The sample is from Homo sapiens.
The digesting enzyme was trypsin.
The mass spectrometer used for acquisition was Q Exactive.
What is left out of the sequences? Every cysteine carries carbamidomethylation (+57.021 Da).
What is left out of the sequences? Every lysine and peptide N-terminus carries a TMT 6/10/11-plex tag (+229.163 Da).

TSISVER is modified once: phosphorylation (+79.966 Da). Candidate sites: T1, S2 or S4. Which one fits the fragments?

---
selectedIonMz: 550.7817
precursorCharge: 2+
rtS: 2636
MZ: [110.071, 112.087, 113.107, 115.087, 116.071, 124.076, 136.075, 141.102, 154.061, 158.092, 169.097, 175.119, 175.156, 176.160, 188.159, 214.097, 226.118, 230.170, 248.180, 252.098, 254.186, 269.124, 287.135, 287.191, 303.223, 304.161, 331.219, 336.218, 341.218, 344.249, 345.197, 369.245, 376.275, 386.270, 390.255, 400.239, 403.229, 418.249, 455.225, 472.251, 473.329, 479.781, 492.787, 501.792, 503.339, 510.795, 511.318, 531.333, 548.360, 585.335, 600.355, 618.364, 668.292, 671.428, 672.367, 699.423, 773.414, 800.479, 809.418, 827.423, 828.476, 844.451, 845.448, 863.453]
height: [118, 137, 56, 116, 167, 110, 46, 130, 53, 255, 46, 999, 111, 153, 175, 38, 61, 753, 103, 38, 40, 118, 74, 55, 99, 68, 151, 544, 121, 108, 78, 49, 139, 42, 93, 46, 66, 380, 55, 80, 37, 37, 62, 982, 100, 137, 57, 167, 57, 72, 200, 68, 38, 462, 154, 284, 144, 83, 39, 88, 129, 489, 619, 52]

It is S4, and not S2, that fits b2 at 418.249 and b3 at 531.333. Compatible with b1 at 331.219, b2 at 418.249 and b3 at 531.333: S4. Not compatible: T1. S4 bears the modification, and the peptide is TSIS[Phospho]VER.

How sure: near certain
Ion assignments:
m/z 175.119: y1
m/z 501.792: precursor-H3PO4^2
m/z 230.170: cleaved tag
m/z 418.249: b2
m/z 699.423: b5-H3PO4
m/z 158.092: y1-NH3
m/z 600.355: b4-H3PO4
m/z 531.333: b3
m/z 672.367: y6-H3PO4
m/z 331.219: b1
m/z 112.087: immonium R-NH3
m/z 503.339: a3
m/z 303.223: a1
m/z 390.255: a2
m/z 472.251: y4-H3PO4
m/z 287.135: y2-NH3
m/z 585.335: y5-H3PO4
m/z 304.161: y2
m/z 403.229: y3
m/z 400.239: b2-H2O